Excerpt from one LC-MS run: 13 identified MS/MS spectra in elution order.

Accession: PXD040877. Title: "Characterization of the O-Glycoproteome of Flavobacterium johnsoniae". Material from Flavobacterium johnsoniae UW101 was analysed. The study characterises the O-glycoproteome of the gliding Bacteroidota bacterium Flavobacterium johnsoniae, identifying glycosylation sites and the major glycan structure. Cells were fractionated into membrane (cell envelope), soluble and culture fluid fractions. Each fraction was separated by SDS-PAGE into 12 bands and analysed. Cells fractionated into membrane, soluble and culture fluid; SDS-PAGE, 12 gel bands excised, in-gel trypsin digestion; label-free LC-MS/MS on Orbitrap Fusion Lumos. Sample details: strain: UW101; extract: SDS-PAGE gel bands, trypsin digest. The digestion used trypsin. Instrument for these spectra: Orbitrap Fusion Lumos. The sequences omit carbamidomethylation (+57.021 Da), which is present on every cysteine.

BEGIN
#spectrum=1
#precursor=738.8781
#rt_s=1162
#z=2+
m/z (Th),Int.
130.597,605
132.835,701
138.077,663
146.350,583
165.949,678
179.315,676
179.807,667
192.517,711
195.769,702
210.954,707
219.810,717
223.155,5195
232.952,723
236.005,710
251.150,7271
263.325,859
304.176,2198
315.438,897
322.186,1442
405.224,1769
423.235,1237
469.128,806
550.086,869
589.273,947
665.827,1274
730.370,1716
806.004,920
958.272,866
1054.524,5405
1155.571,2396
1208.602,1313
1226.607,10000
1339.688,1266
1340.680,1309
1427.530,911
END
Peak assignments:
1054.524 → y9
1155.571 → y10
1226.607 → y11
1339.688 → y12
251.150 → b2
322.186 → b3
423.235 → b4
665.827 → b12++
1208.602 → y11-H2O
304.176 → b3-H2O
405.224 → b4-H2O
223.155 → a2
730.370 → precursor-NH3++
1340.680 → y12 iso1
Leading candidate: HLATPAERNPNEK
Chance of being right: 90%
Mass error: -4.4 ppm; Measured neutral mass: 1475.742 Da

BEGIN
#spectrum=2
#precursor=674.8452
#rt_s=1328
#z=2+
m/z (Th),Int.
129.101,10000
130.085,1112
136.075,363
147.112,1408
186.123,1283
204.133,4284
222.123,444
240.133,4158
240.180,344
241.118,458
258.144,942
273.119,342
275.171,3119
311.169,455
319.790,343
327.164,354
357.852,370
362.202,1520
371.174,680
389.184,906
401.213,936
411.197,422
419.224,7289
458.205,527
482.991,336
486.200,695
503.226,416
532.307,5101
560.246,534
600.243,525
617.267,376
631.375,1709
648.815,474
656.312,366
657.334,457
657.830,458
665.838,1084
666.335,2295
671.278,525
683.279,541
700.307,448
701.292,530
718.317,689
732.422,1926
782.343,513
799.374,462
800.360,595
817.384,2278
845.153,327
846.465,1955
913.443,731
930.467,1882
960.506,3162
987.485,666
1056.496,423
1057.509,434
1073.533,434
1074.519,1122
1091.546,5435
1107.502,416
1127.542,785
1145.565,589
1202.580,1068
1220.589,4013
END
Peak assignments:
147.112 → y1
204.133 → y2
275.171 → y3
362.202 → y4
419.224 → y5
532.307 → y6
631.375 → y7
732.422 → y8
846.465 → y9
960.506 → y10
1091.546 → y11
1220.589 → y12
258.144 → b2
389.184 → b3
503.226 → b4
617.267 → b5
718.317 → b6
817.384 → b7
930.467 → b8
987.485 → b9
1074.519 → b10
1145.565 → b11
1202.580 → b12
129.101 → y1-H2O
130.085 → y1-NH3
186.123 → y2-H2O
401.213 → y5-H2O
1073.533 → y11-H2O
240.133 → b2-H2O
241.118 → b2-NH3
371.174 → b3-H2O
486.200 → b4-NH3
600.243 → b5-NH3
700.307 → b6-H2O
701.292 → b6-NH3
799.374 → b7-H2O
800.360 → b7-NH3
913.443 → b8-NH3
1127.542 → b11-H2O
665.838 → precursor-H2O++
666.335 → precursor-NH3++
273.119 → int GSAG
Leading candidate: KEMNNTVIGSAGK
Chance of being right: 99%
Mass error: -4.3 ppm; Measured neutral mass: 1347.676 Da

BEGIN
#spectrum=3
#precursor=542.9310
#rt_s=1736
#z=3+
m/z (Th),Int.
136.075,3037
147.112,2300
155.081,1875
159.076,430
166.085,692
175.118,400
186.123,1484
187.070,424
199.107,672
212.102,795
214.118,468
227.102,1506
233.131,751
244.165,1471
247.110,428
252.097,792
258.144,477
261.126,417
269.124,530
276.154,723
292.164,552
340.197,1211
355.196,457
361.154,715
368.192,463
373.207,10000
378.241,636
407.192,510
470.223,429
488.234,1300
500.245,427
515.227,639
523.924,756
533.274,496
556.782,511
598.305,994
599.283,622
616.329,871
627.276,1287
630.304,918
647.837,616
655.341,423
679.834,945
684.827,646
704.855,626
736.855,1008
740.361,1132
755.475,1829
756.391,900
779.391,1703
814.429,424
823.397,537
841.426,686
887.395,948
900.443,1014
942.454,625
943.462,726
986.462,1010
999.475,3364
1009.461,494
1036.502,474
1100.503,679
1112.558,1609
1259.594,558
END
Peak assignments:
147.112 → y1
276.154 → y2
373.207 → y3
488.234 → y4
616.329 → y5
779.391 → y6
942.454 → y7
999.475 → y8
500.245 → y8++
1112.558 → y9
556.782 → y9++
1259.594 → y10
630.304 → y10++
679.834 → y11++
736.855 → y12++
523.924 → y13+++
155.081 → b2
269.124 → b3
368.192 → b4
515.227 → b5
258.144 → y2-H2O
355.196 → y3-H2O
470.223 → y4-H2O
598.305 → y10-CH4SO++
647.837 → y11-CH4SO++
704.855 → y12-CH4SO++
252.097 → b3-NH3
340.197 → a4
186.123 → int NV-CO
199.107 → int PE-CO
212.102 → int PN
214.118 → int NV
227.102 → int PE
233.131 → int M(ox)L-CO
247.110 → int VM(ox)
261.126 → int M(ox)L
292.164 → int YK
361.154 → int NVM(ox)
407.192 → int YKD
136.075 → immonium Y
943.462 → y7 iso1
Leading candidate: GPNVM(ox)LGYYKDPEK
Chance of being right: 99%
Mass error: -2.9 ppm; Measured neutral mass: 1625.771 Da

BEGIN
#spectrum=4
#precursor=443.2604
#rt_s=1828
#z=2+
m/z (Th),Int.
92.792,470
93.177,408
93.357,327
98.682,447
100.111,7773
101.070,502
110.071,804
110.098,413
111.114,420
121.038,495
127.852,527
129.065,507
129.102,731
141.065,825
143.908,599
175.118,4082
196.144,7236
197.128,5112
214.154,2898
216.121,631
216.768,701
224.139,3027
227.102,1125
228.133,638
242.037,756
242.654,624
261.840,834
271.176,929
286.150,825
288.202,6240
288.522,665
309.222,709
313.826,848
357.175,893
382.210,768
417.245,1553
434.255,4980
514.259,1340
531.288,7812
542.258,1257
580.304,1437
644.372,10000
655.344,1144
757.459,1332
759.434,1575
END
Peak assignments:
175.118 → y1
288.202 → y2
417.245 → y3
531.288 → y4
644.372 → y5
757.459 → y6
271.176 → y2-NH3
514.259 → y4-NH3
224.139 → b2-H2O
580.304 → b5-H2O
101.070 → a1
214.154 → a2
434.255 → precursor-H2O++
228.133 → int LN
357.175 → int LNE
Leading candidate: QLLNEIR
Chance of being right: 99%
Mass error: -1.9 ppm; Measured neutral mass: 884.506 Da

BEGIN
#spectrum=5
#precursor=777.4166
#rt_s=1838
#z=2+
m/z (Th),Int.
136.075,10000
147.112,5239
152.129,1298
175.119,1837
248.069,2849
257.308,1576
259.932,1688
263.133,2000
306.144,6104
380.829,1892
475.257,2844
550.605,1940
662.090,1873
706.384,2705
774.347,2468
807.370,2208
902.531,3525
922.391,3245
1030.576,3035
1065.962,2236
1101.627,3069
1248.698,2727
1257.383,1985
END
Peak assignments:
147.112 → y1
902.531 → y8
1030.576 → y9
1101.627 → y10
1248.698 → y11
706.384 → y12++
306.144 → b3
136.075 → immonium Y
Leading candidate: AAYFAQKENLSALK
Chance of being right: 90%
Mass error: -4.0 ppm; Measured neutral mass: 1552.819 Da

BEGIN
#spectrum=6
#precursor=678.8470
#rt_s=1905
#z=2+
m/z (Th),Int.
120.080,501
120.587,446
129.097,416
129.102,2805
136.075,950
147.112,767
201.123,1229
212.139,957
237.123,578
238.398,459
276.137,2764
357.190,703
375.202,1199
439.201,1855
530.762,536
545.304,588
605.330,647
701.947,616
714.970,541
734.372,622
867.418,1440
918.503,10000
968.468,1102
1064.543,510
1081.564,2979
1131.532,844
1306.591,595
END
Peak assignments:
545.304 → y5
918.503 → y8
1081.564 → y9
605.330 → y10++
276.137 → b2
439.201 → b3
1064.543 → y9-NH3
212.139 → b2-CH4SO
375.202 → b3-CH4SO
136.075 → immonium Y
Leading candidate: M(ox)KYPYIEIAGR
Chance of being right: 90%
Mass error: -8.3 ppm; Measured neutral mass: 1355.679 Da

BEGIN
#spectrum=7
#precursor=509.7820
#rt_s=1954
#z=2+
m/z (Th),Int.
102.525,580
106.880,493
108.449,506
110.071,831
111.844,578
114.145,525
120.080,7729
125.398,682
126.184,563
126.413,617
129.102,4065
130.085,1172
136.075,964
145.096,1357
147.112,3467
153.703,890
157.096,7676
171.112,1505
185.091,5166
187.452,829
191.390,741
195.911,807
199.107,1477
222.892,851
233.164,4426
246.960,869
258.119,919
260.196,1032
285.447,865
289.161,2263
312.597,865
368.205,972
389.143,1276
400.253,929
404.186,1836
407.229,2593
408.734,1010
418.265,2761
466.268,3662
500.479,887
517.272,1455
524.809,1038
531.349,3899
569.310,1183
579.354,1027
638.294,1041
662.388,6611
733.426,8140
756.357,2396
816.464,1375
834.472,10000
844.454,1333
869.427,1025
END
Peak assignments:
147.112 → y1
260.196 → y2
418.265 → y4
531.349 → y5
662.388 → y6
733.426 → y7
834.472 → y8
466.268 → y9++
185.091 → b2
129.102 → y1-H2O
130.085 → y1-NH3
400.253 → y4-H2O
816.464 → y8-H2O
408.734 → y8-H2O++
157.096 → a2
171.112 → int LG
199.107 → int PT
Leading candidate: SPTAMLGTIK
Chance of being right: 99%
Mass error: -3.4 ppm; Measured neutral mass: 1017.549 Da

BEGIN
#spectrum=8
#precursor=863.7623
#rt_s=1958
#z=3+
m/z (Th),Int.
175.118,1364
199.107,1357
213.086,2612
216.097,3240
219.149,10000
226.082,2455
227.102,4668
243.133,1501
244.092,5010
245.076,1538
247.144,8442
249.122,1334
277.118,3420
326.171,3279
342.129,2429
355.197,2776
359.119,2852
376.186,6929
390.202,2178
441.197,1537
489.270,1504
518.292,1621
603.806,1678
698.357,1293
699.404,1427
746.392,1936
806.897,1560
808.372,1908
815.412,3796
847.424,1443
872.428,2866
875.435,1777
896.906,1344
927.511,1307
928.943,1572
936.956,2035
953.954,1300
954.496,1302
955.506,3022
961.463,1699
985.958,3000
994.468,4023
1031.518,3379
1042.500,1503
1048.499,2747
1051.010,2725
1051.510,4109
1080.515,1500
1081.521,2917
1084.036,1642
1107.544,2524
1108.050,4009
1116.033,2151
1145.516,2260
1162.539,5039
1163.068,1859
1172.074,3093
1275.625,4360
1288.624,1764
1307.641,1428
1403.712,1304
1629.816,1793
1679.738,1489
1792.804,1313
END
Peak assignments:
518.292 → y4
847.424 → y7
961.463 → y8
1048.499 → y9
1162.539 → y10
1275.625 → y11
1403.712 → y12
1629.816 → y14
815.412 → y14++
872.428 → y15++
936.956 → y16++
994.468 → y17++
1051.010 → y18++
1107.544 → y19++
1172.074 → y20++
247.144 → b2
376.186 → b3
489.270 → b4
1145.516 → y10-NH3
806.897 → y14-NH3++
985.958 → y17-NH3++
1042.500 → y18-NH3++
1163.068 → y20-H2O++
219.149 → a2
199.107 → int PE-CO
216.097 → int EN-CO
226.082 → int EN-H2O
227.102 → int PE
243.133 → int EL
244.092 → int EN
245.076 → int DE
249.122 → int FE-CO
277.118 → int FE
355.197 → int PEK
359.119 → int DEN
390.202 → int FEL
1051.510 → y18++ iso1
1108.050 → y19++ iso1
Leading candidate: VFELLDENPEKINSNSNQNKEK
Chance of being right: 99%
Mass error: -2.6 ppm; Measured neutral mass: 2588.265 Da

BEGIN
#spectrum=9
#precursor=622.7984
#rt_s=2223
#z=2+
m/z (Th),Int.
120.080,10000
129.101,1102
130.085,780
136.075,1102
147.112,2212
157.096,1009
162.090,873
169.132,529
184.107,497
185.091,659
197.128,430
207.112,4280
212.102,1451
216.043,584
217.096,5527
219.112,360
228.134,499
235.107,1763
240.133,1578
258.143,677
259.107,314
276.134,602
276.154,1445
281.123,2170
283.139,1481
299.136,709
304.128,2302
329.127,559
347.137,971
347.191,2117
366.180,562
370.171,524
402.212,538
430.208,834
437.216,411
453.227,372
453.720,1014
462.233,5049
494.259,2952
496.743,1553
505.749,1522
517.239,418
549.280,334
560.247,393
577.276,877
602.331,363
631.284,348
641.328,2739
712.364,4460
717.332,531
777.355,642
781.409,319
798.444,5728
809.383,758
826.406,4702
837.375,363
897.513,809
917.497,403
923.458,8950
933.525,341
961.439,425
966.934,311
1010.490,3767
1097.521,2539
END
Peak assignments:
147.112 → y1
276.154 → y2
347.191 → y3
494.259 → y4
641.328 → y5
712.364 → y6
826.406 → y7
923.458 → y8
462.233 → y8++
1010.490 → y9
505.749 → y9++
1097.521 → y10
235.107 → b2
129.101 → y1-H2O
130.085 → y1-NH3
258.143 → y2-H2O
809.383 → y7-NH3
453.227 → y8-H2O++
453.720 → y8-NH3++
496.743 → y9-H2O++
217.096 → b2-H2O
304.128 → b3-H2O
207.112 → a2
157.096 → int SP-CO
184.107 → int PN-CO
185.091 → int SP
212.102 → int PN
219.112 → int AF
281.123 → int SPN-H2O
283.139 → int PNA
299.136 → int SPN
366.180 → int AFF
370.171 → int SPNA
430.208 → int PNAF
437.216 → int AFFA
577.276 → int PNAFF
120.080 → immonium F
Leading candidate: FSSPNAFFAEK
Chance of being right: 99%
Mass error: -4.1 ppm; Measured neutral mass: 1243.582 Da

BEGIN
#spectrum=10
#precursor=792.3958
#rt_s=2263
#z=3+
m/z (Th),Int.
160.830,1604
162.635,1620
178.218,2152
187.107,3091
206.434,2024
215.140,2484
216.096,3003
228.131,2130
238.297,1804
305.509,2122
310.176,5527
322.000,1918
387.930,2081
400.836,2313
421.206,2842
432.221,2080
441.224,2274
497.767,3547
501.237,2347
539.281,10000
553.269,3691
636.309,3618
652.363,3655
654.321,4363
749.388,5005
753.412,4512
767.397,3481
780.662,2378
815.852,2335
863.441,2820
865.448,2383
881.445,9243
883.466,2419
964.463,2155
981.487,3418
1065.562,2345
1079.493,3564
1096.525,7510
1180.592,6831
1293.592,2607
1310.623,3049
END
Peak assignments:
310.176 → y2
539.281 → y4
652.363 → y5
753.412 → y6
981.487 → y8
1096.525 → y9
1310.623 → y11
216.096 → b2
553.269 → b5
654.321 → b6
767.397 → b7
881.445 → b8
441.224 → b8++
497.767 → b9++
1065.562 → b10
1180.592 → b11
421.206 → y3-NH3
964.463 → y8-NH3
1079.493 → y9-NH3
1293.592 → y11-NH3
636.309 → b6-H2O
749.388 → b7-H2O
863.441 → b8-H2O
432.221 → b8-H2O++
215.140 → int TI
228.131 → int IN
Leading candidate: TNSIHTINLADVDNNTITQYK
Chance of being right: 99%
Mass error: -4.6 ppm; Measured neutral mass: 2374.166 Da

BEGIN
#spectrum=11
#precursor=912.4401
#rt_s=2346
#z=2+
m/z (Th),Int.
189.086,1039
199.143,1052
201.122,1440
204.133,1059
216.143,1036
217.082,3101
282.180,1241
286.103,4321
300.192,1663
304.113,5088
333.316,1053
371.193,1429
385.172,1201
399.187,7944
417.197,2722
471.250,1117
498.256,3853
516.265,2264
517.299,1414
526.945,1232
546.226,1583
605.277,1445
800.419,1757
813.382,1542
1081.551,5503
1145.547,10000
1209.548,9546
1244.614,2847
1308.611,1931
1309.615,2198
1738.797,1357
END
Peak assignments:
204.133 → y2
517.299 → y5
1209.548 → y11
605.277 → y11++
1308.611 → y12
217.082 → b2
304.113 → b3
417.197 → b4
516.265 → b5
1145.547 → y11-CH4SO
1244.614 → y12-CH4SO
286.103 → b3-H2O
399.187 → b4-H2O
498.256 → b5-H2O
189.086 → a2
199.143 → int VV
201.122 → int SL
282.180 → int SLV-H2O
300.192 → int SLV
371.193 → int LAEG
546.226 → int PTM(ox)AE
1309.615 → y12 iso1
Leading candidate: SESLVVPTM(ox)AEM(ox)LAEGK
Chance of being right: 90%
Mass error: -2.0 ppm; Measured neutral mass: 1822.866 Da

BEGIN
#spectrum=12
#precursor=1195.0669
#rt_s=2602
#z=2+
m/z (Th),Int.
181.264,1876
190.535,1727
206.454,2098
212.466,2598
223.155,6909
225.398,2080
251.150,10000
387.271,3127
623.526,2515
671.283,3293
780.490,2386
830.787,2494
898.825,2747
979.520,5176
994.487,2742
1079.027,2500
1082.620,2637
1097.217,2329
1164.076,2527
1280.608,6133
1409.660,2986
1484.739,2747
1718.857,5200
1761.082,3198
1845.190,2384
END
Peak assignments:
387.271 → y3
979.520 → y8
1280.608 → y11
1409.660 → y12
1718.857 → y15
251.150 → b2
671.283 → b6
223.155 → a2
Leading candidate: HLSM(ox)DAPLVEGEDSNLYDVLR
Chance of being right: 90%
Mass error: -3.1 ppm; Measured neutral mass: 2388.119 Da

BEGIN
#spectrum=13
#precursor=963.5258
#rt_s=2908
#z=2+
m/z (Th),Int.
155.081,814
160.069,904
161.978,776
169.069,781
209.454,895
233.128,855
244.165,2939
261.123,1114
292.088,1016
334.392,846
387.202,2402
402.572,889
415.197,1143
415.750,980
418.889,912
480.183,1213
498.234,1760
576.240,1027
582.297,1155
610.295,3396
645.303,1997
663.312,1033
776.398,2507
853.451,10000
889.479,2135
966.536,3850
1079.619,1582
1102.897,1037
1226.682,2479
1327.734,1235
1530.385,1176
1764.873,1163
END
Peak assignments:
244.165 → y2
853.451 → y8
966.536 → y9
1079.619 → y10
1226.682 → y11
1327.734 → y12
415.197 → int PGPY
610.295 → int PGNNNL
663.312 → int PGPYTF
Leading candidate: ALPGPYTFILPGNNNLPK
Chance of being right: 90%
Mass error: -2.1 ppm; Measured neutral mass: 1925.037 Da